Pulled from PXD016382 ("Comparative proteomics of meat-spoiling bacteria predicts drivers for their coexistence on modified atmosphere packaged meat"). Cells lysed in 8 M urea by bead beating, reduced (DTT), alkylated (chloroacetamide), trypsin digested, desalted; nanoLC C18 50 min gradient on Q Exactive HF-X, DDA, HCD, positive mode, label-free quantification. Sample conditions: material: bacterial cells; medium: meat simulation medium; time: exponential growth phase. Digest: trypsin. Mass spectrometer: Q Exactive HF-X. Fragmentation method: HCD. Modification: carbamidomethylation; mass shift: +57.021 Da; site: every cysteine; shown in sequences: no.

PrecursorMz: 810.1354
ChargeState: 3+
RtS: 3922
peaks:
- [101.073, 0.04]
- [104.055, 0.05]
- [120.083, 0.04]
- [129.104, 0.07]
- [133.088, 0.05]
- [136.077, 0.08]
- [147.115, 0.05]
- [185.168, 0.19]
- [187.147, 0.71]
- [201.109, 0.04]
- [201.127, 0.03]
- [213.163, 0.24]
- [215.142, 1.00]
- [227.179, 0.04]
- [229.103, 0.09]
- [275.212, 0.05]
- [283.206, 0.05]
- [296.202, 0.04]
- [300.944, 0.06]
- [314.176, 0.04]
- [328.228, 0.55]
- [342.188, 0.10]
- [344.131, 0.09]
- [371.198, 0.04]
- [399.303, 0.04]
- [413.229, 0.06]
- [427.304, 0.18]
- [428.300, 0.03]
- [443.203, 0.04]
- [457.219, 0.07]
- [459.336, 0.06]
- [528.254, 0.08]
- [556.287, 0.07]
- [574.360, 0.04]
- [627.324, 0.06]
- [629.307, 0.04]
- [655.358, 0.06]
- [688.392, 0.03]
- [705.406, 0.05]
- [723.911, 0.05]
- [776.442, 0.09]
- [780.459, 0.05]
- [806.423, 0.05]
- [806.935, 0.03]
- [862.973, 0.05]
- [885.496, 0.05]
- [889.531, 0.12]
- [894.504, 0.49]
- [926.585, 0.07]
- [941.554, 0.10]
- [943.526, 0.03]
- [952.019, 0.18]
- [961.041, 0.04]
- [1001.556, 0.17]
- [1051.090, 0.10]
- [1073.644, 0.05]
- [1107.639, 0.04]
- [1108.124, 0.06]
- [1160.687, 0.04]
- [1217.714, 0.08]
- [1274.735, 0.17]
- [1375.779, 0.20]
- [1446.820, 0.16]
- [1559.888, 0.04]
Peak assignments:
- y1, 147.115
- y2, 275.212
- y4, 459.336
- y5, 574.360
- y6, 705.406
- y7, 776.442
- y8, 889.531
- y10, 1073.644
- y11, 1160.687
- y12, 1217.714
- y13, 1274.735
- y14, 1375.779
- y14^2, 688.392
- y15, 1446.820
- y15^2, 723.911
- y16^2, 780.459
- y18^2, 894.504
- y19^2, 952.019
- y20^2, 1001.556
- y21^2, 1051.090
- y22^2, 1107.639
- b2, 215.142
- b3, 328.228
- y1-H2O, 129.104
- y18-H2O^2, 885.496
- a2, 187.147
- internal IV-CO, 185.168
- internal PM-CO, 201.109
- internal IV, 213.163
- internal LI, 227.179
- internal PM, 229.103
- internal VVD, 314.176
- internal PML, 342.188
- internal DPM, 344.131
- internal PMLA, 413.229
- internal VDPM, 443.203
- internal DPML, 457.219
- immonium M, 104.055
Interpretation: TLIVVDPMLATGGSAILAMDALKK
Estimated confidence: very high, 99%
Lower-ranked matches: none found
PTMs: none; Elemental formula: C108H190N26O32S2; Bond coverage: 19 of 23; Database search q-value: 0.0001; Protein match: Uracil phosphoribosyltransferase (upp, A0A2X0SG18); Precursor neutral mass: 2427.384 Da